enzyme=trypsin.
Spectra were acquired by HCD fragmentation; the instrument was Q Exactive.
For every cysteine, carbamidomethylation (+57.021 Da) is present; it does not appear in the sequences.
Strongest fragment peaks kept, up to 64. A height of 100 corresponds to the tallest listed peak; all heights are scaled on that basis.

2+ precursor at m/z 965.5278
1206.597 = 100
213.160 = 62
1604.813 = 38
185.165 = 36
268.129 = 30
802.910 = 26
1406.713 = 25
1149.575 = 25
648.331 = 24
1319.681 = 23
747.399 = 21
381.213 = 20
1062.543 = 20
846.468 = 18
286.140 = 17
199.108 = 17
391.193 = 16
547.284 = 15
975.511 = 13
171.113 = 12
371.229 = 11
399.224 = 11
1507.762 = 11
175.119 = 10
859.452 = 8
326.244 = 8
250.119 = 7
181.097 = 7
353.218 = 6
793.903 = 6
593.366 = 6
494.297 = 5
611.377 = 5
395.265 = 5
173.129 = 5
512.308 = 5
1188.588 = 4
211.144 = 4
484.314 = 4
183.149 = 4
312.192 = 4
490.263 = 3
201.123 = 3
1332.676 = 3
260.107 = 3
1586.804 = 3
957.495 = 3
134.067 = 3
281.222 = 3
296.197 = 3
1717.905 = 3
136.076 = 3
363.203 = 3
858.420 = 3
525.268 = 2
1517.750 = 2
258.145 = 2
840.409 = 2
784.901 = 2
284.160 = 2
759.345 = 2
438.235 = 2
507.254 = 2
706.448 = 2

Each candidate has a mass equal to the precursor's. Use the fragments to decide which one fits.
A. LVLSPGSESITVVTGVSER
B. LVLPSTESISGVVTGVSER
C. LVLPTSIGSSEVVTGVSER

LVLPTSIGSSEVVTGVSER, labeled C.

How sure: almost certain, 99%
Annotated peaks: 171.11 = int IG | 173.13 = int SI-28 | 175.12 = y1 | 181.10 = int PT-18 | 183.15 = int LP-28 | 185.17 = a2 | 199.11 = int PT | 201.12 = int SI | 211.14 = int LP | 213.16 = b2 | 258.15 = int SIG | 268.13 = int PTS-18 | 286.14 = int PTS | 312.19 = int LPT | 326.24 = b3 | 391.19 = y3 | 399.22 = int LPTS | 490.26 = y4 | 547.28 = y5 | 593.37 = b6-18 | 611.38 = b6 | 648.33 = y6 | 706.45 = b7-18 | 747.40 = y7 | 793.90 = y16-18^2 | 802.91 = y16^2 | 846.47 = y8 | 859.45 = y17^2 | 957.50 = y9-18 | 975.51 = y9 | 1062.54 = y10 | 1149.58 = y11 | 1188.59 = y12-18 | 1206.60 = y12 | 1319.68 = y13 | 1406.71 = y14 | 1507.76 = y15 | 1586.80 = y16-18 | 1604.81 = y16 | 1717.91 = y17